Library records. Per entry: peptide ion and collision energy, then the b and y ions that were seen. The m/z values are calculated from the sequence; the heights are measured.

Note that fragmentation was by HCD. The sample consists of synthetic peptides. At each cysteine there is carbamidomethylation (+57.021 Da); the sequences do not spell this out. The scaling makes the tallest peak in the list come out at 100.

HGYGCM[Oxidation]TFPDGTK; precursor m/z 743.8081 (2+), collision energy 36
147.11 30 y1
195.09 82 b2
248.16 16 y2
305.18 62 y3
358.15 20 b3
361.62 2 b6++
415.17 8 b4
420.21 12 y4
517.26 100 y5
575.20 13 b5
664.33 17 y6
722.24 5 b6
765.38 7 y7
823.29 8 b7
970.35 9 b8
1129.47 3 y10
1182.43 3 b10
1292.53 2 y11
1349.55 3 y12

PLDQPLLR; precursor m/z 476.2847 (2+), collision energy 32
175.12 58 y1
211.14 36 b2
288.20 7 y2
326.17 26 b3
454.23 12 b4
498.34 66 y4
551.28 9 b5
626.40 46 y5
741.43 100 y6
854.51 51 y7

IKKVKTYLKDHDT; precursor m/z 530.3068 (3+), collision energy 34
120.07 34 y1
235.09 18 y2
242.19 26 b2
299.23 5 b5++
349.75 2 b6++
364.68 4 y6++
370.28 5 b3
372.15 31 y3
431.28 7 b7++
446.21 7 y7++
469.35 10 b4
487.18 25 y4
487.82 5 b8++
496.74 4 y8++
560.79 23 y9++
597.44 3 b5
610.32 26 y10++
615.27 25 y5
674.37 100 y11++
677.91 7 b11++
728.36 27 y6
738.41 47 y12++
861.56 10 b7
891.42 23 y7
992.47 28 y8
1120.56 18 y9
1219.63 8 y10

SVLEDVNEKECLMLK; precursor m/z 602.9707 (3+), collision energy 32
147.11 29 y1
187.11 73 b2
260.20 23 y2
300.19 7 b3
391.24 14 y3
429.23 10 b4
582.79 15 y9++
632.33 23 y10++
664.35 11 y5
689.84 37 y11++
754.36 54 y12++
774.36 5 b13++
793.39 21 y6
810.90 100 y13++
921.49 15 y7
1050.53 10 y8
1164.58 17 y9
1263.64 3 y10
1378.67 7 y11

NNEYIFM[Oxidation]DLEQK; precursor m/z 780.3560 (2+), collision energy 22
147.11 9 y1
229.09 48 b2
275.17 12 y2
358.14 59 b3
404.21 16 y3
463.72 1 y7++
517.30 6 y4
520.26 2 y8++
521.20 44 b4
601.79 2 y9++
632.33 15 y5
634.28 27 b5
666.31 5 y10++
723.33 7 y11++
779.36 25 y6
781.35 6 b6
926.43 100 y7
928.39 4 b7
1039.51 59 y8
1043.41 3 b8
1156.50 5 b9
1202.58 60 y9
1285.54 5 b10
1331.62 23 y10
1413.60 4 b11

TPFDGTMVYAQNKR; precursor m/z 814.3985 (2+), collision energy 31
175.12 39 y1
199.11 34 b2
346.18 18 b3
417.26 8 y3
461.20 42 b4
505.27 8 y8++
518.22 11 b5
545.32 11 y4
584.30 14 y10++
616.35 45 y5
619.27 10 b6
641.81 17 y11++
715.35 33 y12++
750.31 12 b7
763.87 88 y13++
779.42 100 y6
849.38 13 b8
878.48 69 y7
1009.52 64 y8
1110.57 32 y9
1167.59 66 y10
1282.62 72 y11
1429.69 43 y12

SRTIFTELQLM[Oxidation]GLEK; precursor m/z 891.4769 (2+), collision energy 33
147.11 51 y1
276.16 42 y2
389.24 23 y3
446.26 67 y4
458.27 22 b4
474.76 13 b8++
538.79 13 y9++
538.79 13 b9++
593.30 34 y5
595.33 15 b10++
605.34 15 b5
697.36 14 b12++
706.38 28 y6
706.39 28 b6
834.44 10 y7
835.43 75 b7
948.51 38 b8
1076.57 100 y9
1076.57 100 b9
1177.61 14 y10
1189.66 43 b10
1336.69 20 b11
1393.71 23 b12
1506.80 16 b13
1635.84 13 b14

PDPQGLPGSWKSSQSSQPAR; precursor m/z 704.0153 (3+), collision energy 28
175.12 5 y1
213.09 27 b2
310.14 5 b3
323.17 3 y6++
343.21 8 y3
438.20 7 b4
471.27 2 y4
495.22 3 b5
538.28 3 y10++
558.30 4 y5
608.30 21 b6
631.32 5 y11++
645.33 9 y6
669.33 2 b13++
674.83 2 y12++
703.34 4 y13++
751.87 100 y14++
762.38 2 b8
773.39 4 y7
808.41 10 y15++
836.92 38 y16++
849.41 2 b9
860.42 6 y8
900.95 12 y17++
932.94 2 b18++
947.45 15 y9
949.48 90 y18++
1006.99 2 y19++
1075.55 3 y10
1261.63 2 y11
1502.73 6 y14